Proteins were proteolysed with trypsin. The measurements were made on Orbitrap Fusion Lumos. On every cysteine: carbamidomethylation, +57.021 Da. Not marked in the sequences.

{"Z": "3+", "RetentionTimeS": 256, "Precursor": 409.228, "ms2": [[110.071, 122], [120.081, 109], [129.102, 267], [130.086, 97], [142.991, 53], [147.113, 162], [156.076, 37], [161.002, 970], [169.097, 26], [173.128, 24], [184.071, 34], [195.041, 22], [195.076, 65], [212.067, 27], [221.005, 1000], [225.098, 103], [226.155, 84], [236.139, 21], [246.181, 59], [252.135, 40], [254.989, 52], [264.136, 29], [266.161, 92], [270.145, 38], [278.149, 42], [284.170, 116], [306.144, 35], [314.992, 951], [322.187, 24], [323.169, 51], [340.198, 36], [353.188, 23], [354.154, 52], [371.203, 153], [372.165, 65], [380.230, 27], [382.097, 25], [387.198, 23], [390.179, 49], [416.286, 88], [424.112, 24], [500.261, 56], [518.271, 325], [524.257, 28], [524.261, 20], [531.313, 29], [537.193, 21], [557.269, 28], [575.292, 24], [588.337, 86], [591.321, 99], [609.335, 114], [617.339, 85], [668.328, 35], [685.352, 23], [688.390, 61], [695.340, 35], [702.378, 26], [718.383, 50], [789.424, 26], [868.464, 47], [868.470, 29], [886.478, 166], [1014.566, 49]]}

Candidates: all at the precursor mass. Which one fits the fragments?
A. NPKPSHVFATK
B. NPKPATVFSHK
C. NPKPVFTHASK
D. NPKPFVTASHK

(B)
b and y ions matched: 5 for A, 11 for B, 5 for C and 7 for D.

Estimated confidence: 99%
Assigned peaks:
mz,ion
518.271,y4
129.102,y1-H2O
886.478,y8
147.113,y1
371.203,y3
110.071,imm H
284.170,y2
609.335,b6
120.081,imm F
591.321,b6-H2O
130.086,y1-NH3
266.161,y2-H2O
617.339,y5
195.076,b2-NH3
372.165,internal FSH
500.261,y4-H2O
354.154,internal FSH-H2O
323.169,b3-NH3
718.383,y6
1014.566,y9
252.135,internal PAT-H2O
270.145,internal PAT
340.198,b3
868.470,y8-H2O
789.424,y7
322.187,b3-H2O